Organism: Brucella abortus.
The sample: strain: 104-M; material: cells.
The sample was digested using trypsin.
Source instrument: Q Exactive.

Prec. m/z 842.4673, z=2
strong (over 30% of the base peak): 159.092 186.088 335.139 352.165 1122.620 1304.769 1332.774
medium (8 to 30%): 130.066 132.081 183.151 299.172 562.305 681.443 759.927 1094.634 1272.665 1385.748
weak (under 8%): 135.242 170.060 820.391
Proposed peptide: GQIILRPTNEPIWF
How sure: very strong
Formula: C80H122N20O20 | Calculated mass: 1682.9144 Da | Matched intensity: 77% | Source protein: Uncharacterized protein (BruAb2_0901, Q576Z6) | Location: 53-66 | Precursor neutral mass: 1682.920 Da
Fragment matches:
159.09: imm. W
186.09: b(2)
299.17: b(3)
352.17: y(2)
562.31: y(4)
681.44: b(6)
759.93: b(13) 2+
1094.63: a(10)
1122.62: b(10)
1272.67: y(10)
1304.77: a(12)
1332.77: b(12)
1385.75: y(11)